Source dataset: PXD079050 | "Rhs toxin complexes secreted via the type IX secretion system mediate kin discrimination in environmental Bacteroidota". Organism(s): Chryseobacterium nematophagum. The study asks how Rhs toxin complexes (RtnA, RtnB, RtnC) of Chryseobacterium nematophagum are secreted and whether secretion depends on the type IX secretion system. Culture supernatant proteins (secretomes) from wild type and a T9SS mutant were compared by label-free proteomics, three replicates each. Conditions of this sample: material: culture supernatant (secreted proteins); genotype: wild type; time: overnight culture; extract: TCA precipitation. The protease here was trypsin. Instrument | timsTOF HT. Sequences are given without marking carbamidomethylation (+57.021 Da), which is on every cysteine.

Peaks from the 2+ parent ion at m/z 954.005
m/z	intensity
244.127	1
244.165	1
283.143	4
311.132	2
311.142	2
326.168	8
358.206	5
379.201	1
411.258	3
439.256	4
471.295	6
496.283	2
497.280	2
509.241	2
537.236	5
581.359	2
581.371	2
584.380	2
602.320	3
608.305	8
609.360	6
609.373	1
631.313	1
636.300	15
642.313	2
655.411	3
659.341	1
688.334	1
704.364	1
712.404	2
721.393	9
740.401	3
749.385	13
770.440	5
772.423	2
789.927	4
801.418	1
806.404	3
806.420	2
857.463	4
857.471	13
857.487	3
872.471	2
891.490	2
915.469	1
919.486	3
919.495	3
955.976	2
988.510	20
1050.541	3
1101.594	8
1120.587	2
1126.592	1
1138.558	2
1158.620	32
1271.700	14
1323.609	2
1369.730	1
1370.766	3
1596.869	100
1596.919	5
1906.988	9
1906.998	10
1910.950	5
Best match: YFPEVLGLMSDAIINPK
Confidence: 0.99
Mods: none
Formula: C89H139N19O25S
Calculated monoisotopic mass: 1905.9910 Da
Bonds covered: 14 of 16
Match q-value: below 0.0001
Precursor neutral mass: 1905.995 Da
Order not shown by the fragments: P3-E4, P16-K17
Assigned peaks:
244.127	1	unassigned
244.165	1	y2
283.143	4	a2
311.132	2	unassigned
311.142	2	b2
326.168	8	internal PEV
358.206	5	y3
379.201	1	unassigned
411.258	3	unassigned
439.256	4	internal PEVL
471.295	6	y4
496.283	2	unassigned
497.280	2	unassigned
509.241	2	a4
537.236	5	b4
581.359	2	unassigned
581.371	2	unassigned
584.380	2	y5
602.320	3	unassigned
608.305	8	a5
609.360	6	internal PEVLGL
609.373	1	unassigned
631.313	1	unassigned
636.300	15	b5
642.313	2	unassigned
655.411	3	y6
659.341	1	unassigned
688.334	1	unassigned
704.364	1	unassigned
712.404	2	unassigned
721.393	9	a6
740.401	3	unassigned
749.385	13	b6
770.440	5	y7
772.423	2	unassigned
789.927	4	y15-H2O 2+
801.418	1	unassigned
806.404	3	b7
806.420	2	unassigned
857.463	4	unassigned
857.471	13	y8
857.487	3	unassigned
872.471	2	y16 2+
891.490	2	a8
915.469	1	unassigned
919.486	3	unassigned
919.495	3	b8
955.976	2	unassigned
988.510	20	y9
1050.541	3	b9
1101.594	8	y10
1120.587	2	unassigned
1126.592	1	unassigned
1138.558	2	unassigned
1158.620	32	y11
1271.700	14	y12
1323.609	2	b12
1369.730	1	unassigned
1370.766	3	y13
1596.869	100	y15
1596.919	5	unassigned
1906.988	9	unassigned
1906.998	10	precursor
1910.950	5	unassigned